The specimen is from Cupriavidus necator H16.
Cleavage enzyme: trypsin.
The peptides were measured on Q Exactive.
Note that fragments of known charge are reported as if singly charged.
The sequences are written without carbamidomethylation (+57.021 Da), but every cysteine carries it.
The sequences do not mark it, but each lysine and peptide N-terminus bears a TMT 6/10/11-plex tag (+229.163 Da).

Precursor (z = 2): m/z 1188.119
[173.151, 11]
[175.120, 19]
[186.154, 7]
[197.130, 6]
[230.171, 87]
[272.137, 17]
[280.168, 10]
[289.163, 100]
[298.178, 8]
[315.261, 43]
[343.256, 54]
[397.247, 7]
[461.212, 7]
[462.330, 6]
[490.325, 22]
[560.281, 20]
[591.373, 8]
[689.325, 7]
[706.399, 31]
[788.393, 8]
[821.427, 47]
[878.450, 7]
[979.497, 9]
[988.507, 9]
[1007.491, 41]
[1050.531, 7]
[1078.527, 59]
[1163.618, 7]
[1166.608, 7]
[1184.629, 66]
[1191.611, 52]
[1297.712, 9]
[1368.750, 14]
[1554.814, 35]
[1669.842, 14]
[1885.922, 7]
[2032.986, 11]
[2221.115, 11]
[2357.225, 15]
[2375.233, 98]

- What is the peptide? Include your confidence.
  IFTDDGEAIPVTVVEVGDNR (99%)

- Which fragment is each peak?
  175.120  y1
289.163  y2
461.212  y4
560.281  y5
689.325  y6
788.393  y7
988.507  y9
1184.629  y11
1297.712  y12
1368.750  y13
1554.814  y15
1669.842  y16
1885.922  y18
2032.986  y19
343.256  b1
490.325  b2
591.373  b3
706.399  b4
821.427  b5
878.450  b6
1007.491  b7
1078.527  b8
1191.611  b9
272.137  y2-17
315.261  a1
462.330  a2
979.497  a7
1050.531  a8
1163.618  a9
2375.233  p
197.130  int. PV
280.168  int. PVT-18
298.178  int. PVT
397.247  int. PVTV
230.171  intact tag

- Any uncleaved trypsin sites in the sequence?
  No site was missed.

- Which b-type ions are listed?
  b1, b2, b3, b4, b5, b6, b7, b8 and b9.